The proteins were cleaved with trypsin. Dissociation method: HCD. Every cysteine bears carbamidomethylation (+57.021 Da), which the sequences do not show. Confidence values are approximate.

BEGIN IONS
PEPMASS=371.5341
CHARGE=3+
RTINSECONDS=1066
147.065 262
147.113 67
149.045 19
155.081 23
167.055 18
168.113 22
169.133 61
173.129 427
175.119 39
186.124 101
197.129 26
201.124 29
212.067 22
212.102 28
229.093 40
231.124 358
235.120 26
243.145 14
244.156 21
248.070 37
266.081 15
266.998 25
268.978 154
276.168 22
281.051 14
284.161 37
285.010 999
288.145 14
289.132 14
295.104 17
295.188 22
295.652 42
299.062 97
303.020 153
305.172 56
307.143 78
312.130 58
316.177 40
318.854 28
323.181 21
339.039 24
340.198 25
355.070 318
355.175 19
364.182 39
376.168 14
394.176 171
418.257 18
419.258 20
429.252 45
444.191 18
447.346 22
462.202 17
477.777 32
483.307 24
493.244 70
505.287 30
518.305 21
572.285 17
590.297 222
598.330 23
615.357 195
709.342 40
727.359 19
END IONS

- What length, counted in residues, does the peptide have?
  Residues: 10.

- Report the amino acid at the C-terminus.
  That is lysine (K).

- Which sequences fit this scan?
  SLGKHPVSCK (prob. 0.99)

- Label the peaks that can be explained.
  y1 = 147.113; a2 = 173.129; b2 = 201.124; int. PVS = 284.161; y2-18 = 289.132; y5^2 = 295.652; y2 = 307.143; int. GKH = 323.181; y6-18^2 = 355.175; y6^2 = 364.182; y3-18 = 376.168; y3 = 394.176; int. PVSC = 444.191; y4 = 493.244; b5-18 = 505.287; y5-18 = 572.285; y5 = 590.297; y6-18 = 709.342; y6 = 727.359